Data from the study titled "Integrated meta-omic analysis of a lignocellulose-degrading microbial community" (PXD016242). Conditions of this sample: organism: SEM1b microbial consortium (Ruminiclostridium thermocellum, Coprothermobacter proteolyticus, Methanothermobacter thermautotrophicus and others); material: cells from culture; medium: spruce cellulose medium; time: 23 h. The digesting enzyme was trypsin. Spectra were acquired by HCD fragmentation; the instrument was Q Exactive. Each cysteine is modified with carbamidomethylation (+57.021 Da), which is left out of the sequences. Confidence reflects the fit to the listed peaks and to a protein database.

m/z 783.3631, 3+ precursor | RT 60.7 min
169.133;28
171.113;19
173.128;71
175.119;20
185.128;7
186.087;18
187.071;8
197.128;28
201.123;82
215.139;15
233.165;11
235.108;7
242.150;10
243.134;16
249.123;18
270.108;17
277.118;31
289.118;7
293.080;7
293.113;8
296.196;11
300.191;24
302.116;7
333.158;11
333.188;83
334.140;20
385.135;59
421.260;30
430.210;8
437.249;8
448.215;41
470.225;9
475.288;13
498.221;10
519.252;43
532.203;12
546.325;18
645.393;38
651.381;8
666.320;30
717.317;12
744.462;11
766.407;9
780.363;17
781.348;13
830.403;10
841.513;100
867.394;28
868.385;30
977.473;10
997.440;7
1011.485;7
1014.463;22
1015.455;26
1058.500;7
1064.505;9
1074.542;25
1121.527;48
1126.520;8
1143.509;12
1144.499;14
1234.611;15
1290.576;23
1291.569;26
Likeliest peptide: TVVWN[+0.9840]GPM[+15.9949]GVFEFSNFAN[+0.9840]GTR - 0.98
Formula: C106H150N26O33S
Calculated mass: 2347.0579 Da
Precursor error: +4.1 ppm
Intensity explained: 42%
Bonds covered: 12 of 20
Organism: Acetivibrio thermocellus
Fragment assignments:
169.133;28 [?]
171.113;19 [?]
173.128;71 [a2]
175.119;20 [y1]
185.128;7 [?]
186.087;18 [?]
187.071;8 [?]
197.128;28 [?]
201.123;82 [b2]
215.139;15 [?]
233.165;11 [?]
235.108;7 [?]
242.150;10 [?]
243.134;16 [?]
249.123;18 [?]
270.108;17 [internal N[+0.9840]GP]
277.118;31 [?]
289.118;7 [?]
293.080;7 [?]
293.113;8 [?]
296.196;11 [?]
300.191;24 [b3]
302.116;7 [internal GPM[+15.9949]]
333.158;11 [internal NFA]
333.188;83 [y3]
334.140;20 [internal FAN[+0.9840]]
385.135;59 [?]
421.260;30 [?]
430.210;8 [?]
437.249;8 [?]
448.215;41 [y4]
470.225;9 [?]
475.288;13 [?]
498.221;10 [?]
519.252;43 [y5]
532.203;12 [?]
546.325;18 [?]
645.393;38 [?]
651.381;8 [?]
666.320;30 [y6]
717.317;12 [?]
744.462;11 [?]
766.407;9 [?]
780.363;17 [y7]
781.348;13 [?]
830.403;10 [?]
841.513;100 [?]
867.394;28 [y8]
868.385;30 [?]
977.473;10 [?]
997.440;7 [y9-NH3]
1011.485;7 [?]
1014.463;22 [y9]
1015.455;26 [?]
1058.500;7 [b10]
1064.505;9 [?]
1074.542;25 [?]
1121.527;48 [?]
1126.520;8 [?]
1143.509;12 [y10]
1144.499;14 [?]
1234.611;15 [?]
1290.576;23 [y11]
1291.569;26 [y11 13C]